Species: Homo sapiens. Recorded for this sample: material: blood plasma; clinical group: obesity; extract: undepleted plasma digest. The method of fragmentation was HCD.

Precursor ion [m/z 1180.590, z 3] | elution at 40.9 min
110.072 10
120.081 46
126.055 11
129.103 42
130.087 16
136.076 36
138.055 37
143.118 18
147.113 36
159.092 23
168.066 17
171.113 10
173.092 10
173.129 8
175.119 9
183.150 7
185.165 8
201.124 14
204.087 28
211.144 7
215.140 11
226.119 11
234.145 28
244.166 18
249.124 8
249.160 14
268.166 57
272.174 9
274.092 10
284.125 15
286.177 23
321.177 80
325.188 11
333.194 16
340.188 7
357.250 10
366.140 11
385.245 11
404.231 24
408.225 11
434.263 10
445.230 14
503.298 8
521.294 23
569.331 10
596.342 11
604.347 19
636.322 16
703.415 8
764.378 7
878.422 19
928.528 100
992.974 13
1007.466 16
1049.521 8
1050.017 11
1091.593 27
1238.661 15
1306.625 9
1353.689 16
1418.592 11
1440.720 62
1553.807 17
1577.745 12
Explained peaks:
147.113: y1 +K
333.194: y2 +W
404.231: y3 +A
503.298: y4 +V
604.347: y5 +T
703.415: y6 +V
928.528: y9 +PGA
1091.593: y10 +Y
1238.661: y11 +F
1353.689: y12 +D
1440.720: y13 +S
1553.807: y14 +I
129.103: y1-H2O
130.087: y1-NH3
226.119: internal-PGA
268.166: internal-ATL-H2O
286.177: internal-ATL
325.188: internal-PGAV
385.245: internal-ATLV
120.081: imm F
136.076: imm Y
159.092: imm W
Leading candidate: FPPSSEELQAN[Deamidated]KATLVC[Carbamidomethyl]LISDFYPGAVTVAWK [0.55]; or FPPSSEELQ[Deamidated]ANKATLVC[Carbamidomethyl]LISDFYPGAVTVAWK [0.20]; or FPPSSEELQANKATLVC[Carbamidomethyl]LISDFYPGAVTVAWK picked at isotope +1 [0.15]
Measured neutral mass: 3538.748 Da